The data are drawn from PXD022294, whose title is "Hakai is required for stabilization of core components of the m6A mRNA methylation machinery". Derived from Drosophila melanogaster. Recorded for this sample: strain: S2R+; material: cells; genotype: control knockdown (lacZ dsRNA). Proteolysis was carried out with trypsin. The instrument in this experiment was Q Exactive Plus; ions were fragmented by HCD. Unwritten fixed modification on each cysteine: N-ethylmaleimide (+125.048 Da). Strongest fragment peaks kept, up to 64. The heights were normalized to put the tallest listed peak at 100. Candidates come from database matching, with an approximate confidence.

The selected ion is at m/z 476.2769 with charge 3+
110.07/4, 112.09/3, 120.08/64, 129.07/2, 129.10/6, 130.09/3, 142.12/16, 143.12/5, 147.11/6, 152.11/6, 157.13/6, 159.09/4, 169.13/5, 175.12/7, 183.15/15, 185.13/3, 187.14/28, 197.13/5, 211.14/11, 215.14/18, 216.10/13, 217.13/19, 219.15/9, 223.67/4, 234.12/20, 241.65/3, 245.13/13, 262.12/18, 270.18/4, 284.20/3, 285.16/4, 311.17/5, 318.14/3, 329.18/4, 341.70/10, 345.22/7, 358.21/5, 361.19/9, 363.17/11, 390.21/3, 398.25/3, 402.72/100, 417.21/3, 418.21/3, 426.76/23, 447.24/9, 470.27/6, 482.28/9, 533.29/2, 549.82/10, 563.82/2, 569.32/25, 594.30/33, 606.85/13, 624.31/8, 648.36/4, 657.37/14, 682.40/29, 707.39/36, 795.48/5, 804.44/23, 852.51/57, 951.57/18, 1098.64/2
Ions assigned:
175.12 → y1 +R
345.22 → y3 +GL
482.28 → y4 +H
241.65 → y4++
569.32 → y5 +S
285.16 → y5++
682.40 → y6 +L
341.70 → y6++
795.48 → y7 +I
398.25 → y7++
852.51 → y8 +G
426.76 → y8++
951.57 → y9 +V
1098.64 → y10 +F
549.82 → y10++
606.85 → y11++ +N
657.37 → y12++ +T
215.14 → b2 +LT
329.18 → b3 +N
648.36 → y12-H2O++
197.13 → b2-H2O
311.17 → b3-H2O
533.29 → b10-NH3++
187.14 → a2
470.27 → precursor-H2O+++
216.10 → int. TN
234.12 → int. NF-CO
262.12 → int. NF
270.18 → int. VGI
284.20 → int. GIL
361.19 → int. NFV
363.17 → int. TNF
418.21 → int. NFVG
110.07 → H immonium
112.09 → R-NH3 immonium
120.08 → F immonium
Possible peptides:
1. LTNFVGILSHGLR, 99%
Mods: none
Monoisotopic mass: 1425.8092 Da
Mass error: -0.3 ppm
Explained intensity: 57%
Bonds covered: 11 of 12
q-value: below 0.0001
Taxon: Drosophila melanogaster
Observed mass: 1425.809 Da
Probable second peptide in the scan: FPLFGGWK/2 at m/z 476.26, with y1 147.11, b2 245.13, b3 358.21, y3 390.21, y4 447.24, y5 594.30, y6 707.39, y7 804.44